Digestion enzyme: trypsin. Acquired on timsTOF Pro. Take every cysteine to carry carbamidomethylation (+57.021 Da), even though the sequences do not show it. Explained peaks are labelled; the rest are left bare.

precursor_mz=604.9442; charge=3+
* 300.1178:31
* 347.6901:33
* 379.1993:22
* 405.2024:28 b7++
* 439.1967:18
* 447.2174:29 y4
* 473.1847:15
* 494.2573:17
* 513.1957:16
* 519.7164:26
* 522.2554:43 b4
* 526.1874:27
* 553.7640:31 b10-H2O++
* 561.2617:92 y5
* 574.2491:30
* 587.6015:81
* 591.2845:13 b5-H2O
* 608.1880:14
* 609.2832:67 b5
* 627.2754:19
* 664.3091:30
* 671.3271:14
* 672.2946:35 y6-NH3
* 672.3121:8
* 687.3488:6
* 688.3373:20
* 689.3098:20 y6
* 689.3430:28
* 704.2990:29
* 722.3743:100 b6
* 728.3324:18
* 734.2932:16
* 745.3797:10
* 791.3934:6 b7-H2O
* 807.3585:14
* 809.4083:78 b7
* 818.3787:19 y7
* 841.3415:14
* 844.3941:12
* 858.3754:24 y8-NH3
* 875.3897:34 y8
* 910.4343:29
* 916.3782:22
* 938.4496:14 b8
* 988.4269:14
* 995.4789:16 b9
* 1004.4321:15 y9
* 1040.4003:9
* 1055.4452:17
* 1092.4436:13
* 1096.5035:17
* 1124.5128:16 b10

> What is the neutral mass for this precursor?
It comes to 1811.811 Da, via (m/z − 1.00728) × 3.

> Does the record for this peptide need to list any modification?
No, nothing to report.

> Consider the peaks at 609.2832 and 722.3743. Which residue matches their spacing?
The step is 113.0911; leucine or isoleucine (L/I) has residue mass 113.0841 and matches it.

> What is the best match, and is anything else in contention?
KYTESISEGEQNNDAK (0.99)

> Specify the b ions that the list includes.
b4, b5, b6, b7, b8, b9 and b10.

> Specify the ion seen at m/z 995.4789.
m/z: 995.4789 | Ion: b9 | Description: the first 9 residues (KYTESISEG), charge 1+

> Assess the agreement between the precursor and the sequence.
A theoretical m/z of 604.9464 puts the error at -3.6 ppm.